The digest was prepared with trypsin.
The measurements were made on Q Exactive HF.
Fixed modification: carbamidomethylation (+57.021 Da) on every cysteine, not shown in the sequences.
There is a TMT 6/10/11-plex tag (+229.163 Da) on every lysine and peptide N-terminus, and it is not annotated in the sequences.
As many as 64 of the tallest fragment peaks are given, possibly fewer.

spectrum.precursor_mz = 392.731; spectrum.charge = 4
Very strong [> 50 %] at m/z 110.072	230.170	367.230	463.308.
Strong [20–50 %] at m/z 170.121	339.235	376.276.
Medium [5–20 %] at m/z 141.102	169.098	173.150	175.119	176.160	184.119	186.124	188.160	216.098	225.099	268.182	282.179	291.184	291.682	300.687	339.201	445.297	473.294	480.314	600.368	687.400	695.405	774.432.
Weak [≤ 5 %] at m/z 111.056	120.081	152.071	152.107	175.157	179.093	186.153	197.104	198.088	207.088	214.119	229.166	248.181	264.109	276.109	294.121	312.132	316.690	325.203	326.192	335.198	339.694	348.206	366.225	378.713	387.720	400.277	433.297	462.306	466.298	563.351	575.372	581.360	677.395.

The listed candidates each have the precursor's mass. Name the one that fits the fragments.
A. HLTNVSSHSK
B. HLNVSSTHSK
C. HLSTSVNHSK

The answer is A, HLTNVSSHSK.

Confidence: near certain, 99%
Fragment annotation:
* 376.28 = y1+ +K
* 463.31 = y2+ +S
* 600.37 = y3+ +H
* 300.69 = y3++
* 687.40 = y4+ +S
* 774.43 = y5+ +S
* 387.72 = y5++
* 367.23 = b1+ +H
* 184.12 = b1++
* 480.31 = b2+ +L
* 581.36 = b3+ +T
* 291.18 = b3++
* 695.41 = b4+ +N
* 348.21 = b4++
* 445.30 = y2-H2O+
* 291.68 = y3-H2O++
* 335.20 = y4-H2O++
* 378.71 = y5-H2O++
* 462.31 = b2-H2O+
* 563.35 = b3-H2O+
* 282.18 = b3-H2O++
* 677.40 = b4-H2O+
* 339.20 = b4-H2O++
* 339.69 = b4-NH3++
* 339.24 = a1+
* 186.12 = int. NV-CO
* 197.10 = int. SH-CO
* 198.09 = int. TN-H2O
* 207.09 = int. SH-H2O
* 214.12 = int. NV
* 216.10 = int. TN
* 225.10 = int. SH
* 294.12 = int. SSH-H2O
* 312.13 = int. SSH
* 110.07 = immonium H
* 230.17 = whole tag